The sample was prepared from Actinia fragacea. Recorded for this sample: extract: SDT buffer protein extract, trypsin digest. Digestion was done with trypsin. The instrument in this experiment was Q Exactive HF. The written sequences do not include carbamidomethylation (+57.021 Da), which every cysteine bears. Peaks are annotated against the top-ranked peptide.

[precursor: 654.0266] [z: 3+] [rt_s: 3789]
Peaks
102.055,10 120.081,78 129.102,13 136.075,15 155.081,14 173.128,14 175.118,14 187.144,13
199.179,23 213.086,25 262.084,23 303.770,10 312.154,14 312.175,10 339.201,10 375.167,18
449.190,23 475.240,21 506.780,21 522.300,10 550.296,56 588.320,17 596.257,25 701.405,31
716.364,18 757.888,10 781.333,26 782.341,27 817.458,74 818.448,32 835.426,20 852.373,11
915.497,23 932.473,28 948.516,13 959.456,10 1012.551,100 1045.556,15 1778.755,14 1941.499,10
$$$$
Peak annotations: 175.118 is y1, 312.175 is y2, 475.240 is y3, 588.320 is y4, 701.405 is y5, 915.497 is y7, 1012.551 is y8, 506.780 is y8 2+, 550.296 is b5, 835.426 is b8, 948.516 is b9, 1045.556 is b10, 716.364 is b7-H2O, 522.300 is a5, 213.086 is int. PD, 312.154 is int. PDV, 102.055 is imm E, 136.075 is imm Y
Best candidate: HGLELPSTLPDVLLYHR
Confidence: 0.99
Competing matches: none close
PTMs: none; Theoretical neutral mass: 1959.0578 Da; Share of listed intensity explained: 46%; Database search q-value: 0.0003; Protein: RalBP1-associated Eps domain-containing protein 1-like isoform X1 (LOC116304253, A0A6P8ISF7); Location: 485-501; Neutral mass: 1959.058 Da